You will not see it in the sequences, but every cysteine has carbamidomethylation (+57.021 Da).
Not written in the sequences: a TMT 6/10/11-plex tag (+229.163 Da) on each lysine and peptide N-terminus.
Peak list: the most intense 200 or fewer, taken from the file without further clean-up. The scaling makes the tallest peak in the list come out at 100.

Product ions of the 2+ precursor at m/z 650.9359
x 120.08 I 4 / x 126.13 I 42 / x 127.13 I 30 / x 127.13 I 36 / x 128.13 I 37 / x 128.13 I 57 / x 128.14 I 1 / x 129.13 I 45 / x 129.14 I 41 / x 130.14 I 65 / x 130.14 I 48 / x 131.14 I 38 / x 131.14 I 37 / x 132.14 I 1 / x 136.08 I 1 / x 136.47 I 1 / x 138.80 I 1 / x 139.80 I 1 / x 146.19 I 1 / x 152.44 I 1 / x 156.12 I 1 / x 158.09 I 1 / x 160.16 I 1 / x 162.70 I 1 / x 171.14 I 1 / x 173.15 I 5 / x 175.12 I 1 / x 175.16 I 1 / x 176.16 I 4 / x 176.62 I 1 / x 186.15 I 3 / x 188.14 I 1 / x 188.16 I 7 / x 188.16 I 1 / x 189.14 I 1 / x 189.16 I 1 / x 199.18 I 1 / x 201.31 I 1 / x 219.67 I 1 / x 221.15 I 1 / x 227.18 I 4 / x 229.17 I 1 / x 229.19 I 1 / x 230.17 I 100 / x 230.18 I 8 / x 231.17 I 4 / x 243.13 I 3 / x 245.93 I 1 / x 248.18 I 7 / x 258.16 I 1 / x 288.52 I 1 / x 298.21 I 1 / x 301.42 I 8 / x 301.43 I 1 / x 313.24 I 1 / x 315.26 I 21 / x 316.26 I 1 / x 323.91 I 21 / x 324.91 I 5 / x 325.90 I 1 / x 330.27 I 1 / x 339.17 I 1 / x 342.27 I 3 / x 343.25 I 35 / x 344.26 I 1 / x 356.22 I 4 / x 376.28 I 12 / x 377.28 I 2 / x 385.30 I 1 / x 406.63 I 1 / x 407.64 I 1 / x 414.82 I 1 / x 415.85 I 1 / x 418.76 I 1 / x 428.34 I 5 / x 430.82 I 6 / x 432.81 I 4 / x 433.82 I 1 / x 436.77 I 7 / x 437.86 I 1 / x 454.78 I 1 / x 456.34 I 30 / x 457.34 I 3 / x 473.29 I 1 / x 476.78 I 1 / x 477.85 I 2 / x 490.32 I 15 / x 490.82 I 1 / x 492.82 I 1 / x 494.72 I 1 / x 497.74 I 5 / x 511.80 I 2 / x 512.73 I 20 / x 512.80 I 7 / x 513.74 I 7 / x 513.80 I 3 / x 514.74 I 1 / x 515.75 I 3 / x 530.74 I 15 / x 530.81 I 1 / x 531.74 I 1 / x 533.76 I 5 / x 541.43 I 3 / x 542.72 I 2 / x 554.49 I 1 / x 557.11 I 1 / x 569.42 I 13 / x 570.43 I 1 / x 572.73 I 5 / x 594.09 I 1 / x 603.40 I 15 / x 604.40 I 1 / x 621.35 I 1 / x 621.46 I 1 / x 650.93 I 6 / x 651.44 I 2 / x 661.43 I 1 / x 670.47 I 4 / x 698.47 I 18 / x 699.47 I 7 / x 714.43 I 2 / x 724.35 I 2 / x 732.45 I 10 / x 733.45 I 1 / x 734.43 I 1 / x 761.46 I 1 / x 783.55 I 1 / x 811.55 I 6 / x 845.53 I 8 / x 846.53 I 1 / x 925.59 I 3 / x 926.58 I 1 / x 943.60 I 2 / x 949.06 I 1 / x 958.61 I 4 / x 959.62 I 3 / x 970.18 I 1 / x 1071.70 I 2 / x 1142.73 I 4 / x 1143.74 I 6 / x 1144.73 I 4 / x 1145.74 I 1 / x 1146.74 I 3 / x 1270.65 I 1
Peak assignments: y1 at 376.28, y2 at 490.32, y3 at 603.40, y4 at 732.45, y5 at 845.53, y6 at 958.61, b1 at 343.25, b2 at 456.34, b3 at 569.42, b4 at 698.47, b5 at 811.55, b6 at 925.59, y2-17 at 473.29, y4-18 at 714.43, a1 at 315.26, a2 at 428.34, a3 at 541.43, a4 at 670.47, a5 at 783.55, precursor^2 at 650.93, int. LLE at 356.22, cleaved tag at 230.17, reporter at 126.13, reporter at 127.13, reporter at 127.13, reporter at 128.13, reporter at 128.13, reporter at 128.14, reporter at 129.13, reporter at 129.14, reporter at 130.14, reporter at 130.14, reporter at 131.14, reporter at 131.14, reporter+i at 132.14, cleaved tag+i at 231.17, a1+i at 316.26, b1+i at 344.26, y1+i at 377.28, b2+i at 457.34, b3+i at 570.43, y3+i at 604.40, precursor^2+i at 651.44, b4+i at 699.47, y4+i at 733.45, y5+i at 846.53, y6+i at 959.62
Assignment: LLLELNK
Conf.: leaning, 70%
Not ruled out: IILELNK [doubtful, 15%]; LLLEINK [doubtful, 15%]
Leucine and isoleucine cannot be told apart here.
Observed mass: 1299.857 Da

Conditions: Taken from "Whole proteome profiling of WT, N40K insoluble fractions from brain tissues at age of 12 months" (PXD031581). Taxonomy: Mus musculus. The protein sample was treated with trypsin for digestion. Instrument used: Q Exactive HF. Fragmentation used: HCD.